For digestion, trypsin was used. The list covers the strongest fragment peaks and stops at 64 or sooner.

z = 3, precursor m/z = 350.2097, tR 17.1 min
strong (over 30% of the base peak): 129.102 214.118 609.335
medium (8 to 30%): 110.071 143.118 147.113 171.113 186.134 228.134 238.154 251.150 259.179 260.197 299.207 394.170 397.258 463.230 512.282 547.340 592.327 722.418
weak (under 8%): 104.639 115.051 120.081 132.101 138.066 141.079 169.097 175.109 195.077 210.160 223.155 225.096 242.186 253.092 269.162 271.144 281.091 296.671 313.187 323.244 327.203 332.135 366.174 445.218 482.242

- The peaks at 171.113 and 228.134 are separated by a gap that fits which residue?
  Gap 57.021: glycine (G), residue mass 57.021.

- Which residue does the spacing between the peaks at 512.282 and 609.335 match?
  The peaks are 97.053 apart, matching proline (P) with residue mass 97.053.

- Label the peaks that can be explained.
  imm(H): 110.07
int GG: 115.05
y1-H2O+: 129.10
a2+: 143.12
y1+: 147.11
b2+: 171.11
int GGV: 214.12
int HL-CO: 223.16
int DH-CO: 225.10
b3+: 228.13
y2-H2O+: 242.19
int HL: 251.15
int DH: 253.09
y2+: 260.20
a4+: 299.21
b4+: 327.20
int DHL: 366.17
y3+: 397.26
int IPDH: 463.23
y4+: 512.28
y5+: 609.34
y6+: 722.42

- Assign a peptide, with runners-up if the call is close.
  - LGGVIPDHLK (prob. 0.99)

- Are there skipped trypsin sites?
  No site was missed.

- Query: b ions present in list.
  b2, b3 and b4.